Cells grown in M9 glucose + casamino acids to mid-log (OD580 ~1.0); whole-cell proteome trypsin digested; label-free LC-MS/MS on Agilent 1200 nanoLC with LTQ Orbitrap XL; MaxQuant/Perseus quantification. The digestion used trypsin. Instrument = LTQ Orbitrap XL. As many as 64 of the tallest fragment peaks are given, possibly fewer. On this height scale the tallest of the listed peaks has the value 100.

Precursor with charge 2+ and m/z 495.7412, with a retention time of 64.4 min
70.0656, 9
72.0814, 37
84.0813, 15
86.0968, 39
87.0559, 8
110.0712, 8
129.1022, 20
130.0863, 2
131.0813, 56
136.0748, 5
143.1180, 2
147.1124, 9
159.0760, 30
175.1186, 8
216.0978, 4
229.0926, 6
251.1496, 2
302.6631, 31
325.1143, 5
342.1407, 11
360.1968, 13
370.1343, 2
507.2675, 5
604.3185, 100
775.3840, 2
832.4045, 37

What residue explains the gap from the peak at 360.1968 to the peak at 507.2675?
The spacing comes out at 147.0707. That corresponds to phenylalanine (F), residue mass 147.0684.

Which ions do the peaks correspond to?
175.1186 is y1, 360.1968 is y4, 507.2675 is y5, 604.3185 is y6, 302.6631 is y6^2, 775.3840 is y8, 832.4045 is y9, 159.0760 is b2, 216.0978 is b3, 370.1343 is b5-NH3, 131.0813 is a2, 229.0926 is int(GGN), 70.0656 is immonium P, 87.0559 is immonium N

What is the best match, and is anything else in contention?
- SAGGNPFGGAR [0.99]